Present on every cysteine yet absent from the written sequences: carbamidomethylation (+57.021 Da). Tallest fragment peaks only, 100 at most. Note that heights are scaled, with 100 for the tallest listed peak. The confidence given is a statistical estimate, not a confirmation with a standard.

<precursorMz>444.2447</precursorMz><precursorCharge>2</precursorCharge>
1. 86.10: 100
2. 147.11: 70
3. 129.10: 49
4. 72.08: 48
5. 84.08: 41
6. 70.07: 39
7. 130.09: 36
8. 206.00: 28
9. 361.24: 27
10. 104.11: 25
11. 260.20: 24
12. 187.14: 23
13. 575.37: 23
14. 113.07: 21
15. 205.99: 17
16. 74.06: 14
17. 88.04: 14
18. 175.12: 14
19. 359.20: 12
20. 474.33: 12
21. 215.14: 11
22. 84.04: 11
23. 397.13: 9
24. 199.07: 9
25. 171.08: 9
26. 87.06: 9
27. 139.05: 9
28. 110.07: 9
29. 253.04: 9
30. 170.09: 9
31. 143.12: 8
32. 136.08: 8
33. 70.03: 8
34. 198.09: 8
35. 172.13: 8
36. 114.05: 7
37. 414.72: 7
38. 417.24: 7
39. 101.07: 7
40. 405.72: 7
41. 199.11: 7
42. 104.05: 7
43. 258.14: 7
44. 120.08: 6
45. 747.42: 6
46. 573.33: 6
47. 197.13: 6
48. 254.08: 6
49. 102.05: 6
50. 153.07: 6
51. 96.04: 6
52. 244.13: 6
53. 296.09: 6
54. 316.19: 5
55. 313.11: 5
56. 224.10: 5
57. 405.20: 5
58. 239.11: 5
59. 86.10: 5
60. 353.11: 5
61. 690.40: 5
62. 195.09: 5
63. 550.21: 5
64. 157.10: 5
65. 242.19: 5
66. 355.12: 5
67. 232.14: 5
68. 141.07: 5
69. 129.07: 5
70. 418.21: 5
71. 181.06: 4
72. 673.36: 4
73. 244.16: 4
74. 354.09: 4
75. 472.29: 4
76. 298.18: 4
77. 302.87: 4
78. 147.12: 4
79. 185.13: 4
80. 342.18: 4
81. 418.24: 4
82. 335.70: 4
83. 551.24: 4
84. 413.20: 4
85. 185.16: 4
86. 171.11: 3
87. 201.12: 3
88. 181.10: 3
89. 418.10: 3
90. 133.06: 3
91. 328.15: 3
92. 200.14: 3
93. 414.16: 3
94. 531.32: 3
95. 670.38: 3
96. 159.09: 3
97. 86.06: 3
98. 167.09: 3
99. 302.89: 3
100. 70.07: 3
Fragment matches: 147.11 = y_1 +K; 260.20 = y_2 +I; 361.24 = y_3 +T; 474.33 = y_4 +I; 575.37 = y_5 +T; 690.40 = y_6 +D; 747.42 = y_7 +G; 141.07 = b_1 +(+26)-N; 198.09 = b_2 +G; 313.11 = b_3 +D; 414.16 = b_4 +T; 129.10 = y_1-H2O; 130.09 = y_1-NH3; 242.19 = y_2-H2O; 181.06 = b_2-NH3; 296.09 = b_3-NH3; 397.13 = b_4-NH3; 113.07 = a_1; 170.09 = a_2; 298.18 = TIT-H2O internal; 316.19 = TIT internal; 74.06 = immonium T; 84.08 = immonium K-NH3; 86.10 = immonium L/I; 87.06 = immonium N; 88.04 = immonium D
Best hit: (+26)-NGDTITIK
ID confidence: high, 85%
Theoretical neutral mass: 886.4760 Da | Matched intensity: 48% | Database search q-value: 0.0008 | Protein match: Fatty acid-binding protein, heart (Fabp3, P11404) | Residues: 46-53 | Protein's organism: Mus musculus | Observed mass: 886.475 Da | Stretches of unproven order: none

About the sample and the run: Sample from Mus musculus. Experimental condition: genotype: wild type; treatment: anti-DBT antibody pull-down. Peptides were produced with trypsin as the protease. Instrument = Q Exactive; fragmentation = HCD.